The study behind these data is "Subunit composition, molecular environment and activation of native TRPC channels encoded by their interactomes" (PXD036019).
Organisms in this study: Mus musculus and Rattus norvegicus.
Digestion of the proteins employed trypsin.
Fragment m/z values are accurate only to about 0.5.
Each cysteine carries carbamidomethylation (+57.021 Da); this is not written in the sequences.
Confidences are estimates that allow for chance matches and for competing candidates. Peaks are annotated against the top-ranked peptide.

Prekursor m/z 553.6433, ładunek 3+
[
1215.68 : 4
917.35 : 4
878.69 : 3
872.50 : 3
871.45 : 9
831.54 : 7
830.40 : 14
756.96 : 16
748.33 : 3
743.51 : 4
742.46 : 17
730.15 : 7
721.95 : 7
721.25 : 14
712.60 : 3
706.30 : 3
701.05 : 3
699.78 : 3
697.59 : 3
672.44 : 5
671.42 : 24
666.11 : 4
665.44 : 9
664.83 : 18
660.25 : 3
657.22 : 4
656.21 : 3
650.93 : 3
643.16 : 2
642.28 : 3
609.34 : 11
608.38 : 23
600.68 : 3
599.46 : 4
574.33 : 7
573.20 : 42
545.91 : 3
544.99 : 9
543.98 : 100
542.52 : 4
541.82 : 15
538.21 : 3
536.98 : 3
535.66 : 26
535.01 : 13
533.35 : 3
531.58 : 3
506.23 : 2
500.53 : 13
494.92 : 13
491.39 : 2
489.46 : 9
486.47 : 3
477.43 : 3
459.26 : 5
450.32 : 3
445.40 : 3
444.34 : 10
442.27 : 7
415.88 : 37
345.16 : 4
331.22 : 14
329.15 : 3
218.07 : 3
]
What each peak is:
* 218.07 = y2
* 331.22 = y3
* 444.34 = y4
* 671.42 = y6
* 742.46 = y7
* 871.45 = y8
* 500.53 = y9^2
* 543.98 = y10^2
* 329.15 = b3
* 442.27 = b4
* 573.20 = b5
* 660.25 = b6
* 917.35 = b8
* 459.26 = b8^2
* 494.92 = b9^2
* 1215.68 = b11
* 608.38 = b11^2
* 664.83 = b12^2
* 756.96 = b14^2
* 535.01 = y10-18^2
* 642.28 = b6-18
* 445.40 = y4+i
* 574.33 = b5+i
* 672.44 = y6+i
* 743.51 = y7+i
* 872.50 = y8+i
Best match: VTQLMSQEANLLLAK 99%
Mods: none
Monoisotopic mass: 1657.9073 Da
Mass error: +0.5 ppm
Cleavages seen: 11 of 14
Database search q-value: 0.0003
Order taken from the database: V1-Q3, N10-L11